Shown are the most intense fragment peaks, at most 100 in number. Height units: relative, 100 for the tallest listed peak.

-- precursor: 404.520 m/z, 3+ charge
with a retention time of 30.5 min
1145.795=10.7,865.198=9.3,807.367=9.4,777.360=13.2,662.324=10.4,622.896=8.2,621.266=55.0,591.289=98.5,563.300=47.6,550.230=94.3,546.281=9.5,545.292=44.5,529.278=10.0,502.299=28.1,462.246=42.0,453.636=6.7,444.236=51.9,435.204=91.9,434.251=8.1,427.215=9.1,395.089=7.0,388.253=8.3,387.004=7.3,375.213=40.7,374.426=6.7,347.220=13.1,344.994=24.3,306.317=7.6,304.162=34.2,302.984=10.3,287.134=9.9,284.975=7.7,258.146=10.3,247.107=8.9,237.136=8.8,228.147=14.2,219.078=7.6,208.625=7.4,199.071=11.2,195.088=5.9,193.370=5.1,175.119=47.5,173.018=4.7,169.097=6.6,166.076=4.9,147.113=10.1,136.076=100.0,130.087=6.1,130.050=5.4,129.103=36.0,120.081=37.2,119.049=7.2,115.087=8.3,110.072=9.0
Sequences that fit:
#1 RAFSEADMER 99%
Formula: C49H78N16O18S
Calculated mass: 1210.5401 Da
Explained intensity: 55%
Backbone bonds with an ion: 8 of 9
Source protein: UBX domain-containing protein 1 (UBXN1, Q04323)
Position in protein: 267-276
Organism: Homo sapiens
Order not fixed by the main ion series: R1-A2
Assignments:
mz,ion
175.12,y1
304.16,y2
435.20,y3
550.23,y4
621.27,y5
228.15,b2
375.21,b3
462.25,b4
591.29,b5
662.32,b6
777.36,b7
287.13,y2-17
444.24,b4-18
347.22,a3
434.25,a4
120.08,immonium F

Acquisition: Material from Homo sapiens was analysed. The protein sample was treated with trypsin for digestion. Fragmentation used: HCD.